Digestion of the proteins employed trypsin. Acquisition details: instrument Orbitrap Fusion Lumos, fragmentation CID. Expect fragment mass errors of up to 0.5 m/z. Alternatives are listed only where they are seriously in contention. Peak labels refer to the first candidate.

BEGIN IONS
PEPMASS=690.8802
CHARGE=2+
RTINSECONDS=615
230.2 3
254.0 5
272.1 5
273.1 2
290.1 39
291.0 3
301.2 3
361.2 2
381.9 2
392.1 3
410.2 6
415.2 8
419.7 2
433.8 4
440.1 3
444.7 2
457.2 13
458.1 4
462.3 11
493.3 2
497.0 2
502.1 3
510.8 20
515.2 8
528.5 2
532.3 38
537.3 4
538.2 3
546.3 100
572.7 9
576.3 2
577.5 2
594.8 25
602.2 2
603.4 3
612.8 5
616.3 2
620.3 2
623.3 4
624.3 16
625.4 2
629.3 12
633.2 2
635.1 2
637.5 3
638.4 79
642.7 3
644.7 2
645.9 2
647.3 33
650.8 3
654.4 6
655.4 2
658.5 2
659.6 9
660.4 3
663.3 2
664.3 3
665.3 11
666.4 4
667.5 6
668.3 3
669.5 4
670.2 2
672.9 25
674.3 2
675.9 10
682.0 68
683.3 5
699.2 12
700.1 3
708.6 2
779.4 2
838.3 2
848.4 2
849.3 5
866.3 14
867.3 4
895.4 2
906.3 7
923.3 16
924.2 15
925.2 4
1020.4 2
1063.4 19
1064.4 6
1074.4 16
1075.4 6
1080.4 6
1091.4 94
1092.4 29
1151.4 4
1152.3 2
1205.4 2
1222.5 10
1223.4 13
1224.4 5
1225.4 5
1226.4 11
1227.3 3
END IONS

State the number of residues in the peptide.
Residues: 12.

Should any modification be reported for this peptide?
Yes (a TMT 6/10/11-plex tag on the N-terminus).

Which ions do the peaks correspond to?
m/z 290.1: y3
m/z 361.2: y4
m/z 515.2: y6
m/z 699.2: y8
m/z 1080.4: y11
m/z 301.2: b1
m/z 457.2: b2
m/z 866.3: b6
m/z 923.3: b7
m/z 462.3: b7++
m/z 1020.4: b8
m/z 510.8: b8++
m/z 1091.4: b9
m/z 546.3: b9++
m/z 594.8: b10++
m/z 638.4: b11++
m/z 664.3: b4-H2O
m/z 665.3: b4-NH3
m/z 848.4: b6-H2O
m/z 849.3: b6-NH3
m/z 1074.4: b9-NH3
m/z 1063.4: y11-NH3 or a9
m/z 682.0: precursor-H2O++
m/z 666.4: b4-NH3 13C
m/z 700.1: y8 13C
m/z 867.3: b6 13C
m/z 1075.4: b9-NH3 13C
m/z 1092.4: b9 13C

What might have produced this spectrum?
[+229.1629]-ARPQPSGPAPSS
Match confidence: 99%

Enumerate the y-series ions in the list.
y3, y4, y6, y8 and y11.

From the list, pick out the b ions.
b1, b2, b6, b7, b8, b9, b10 and b11.

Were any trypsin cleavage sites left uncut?
Count: 0.

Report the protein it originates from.
Non-structural maintenance of chromosomes element 3 homolog (NSMCE3, Q96MG7), residues 293 to 304.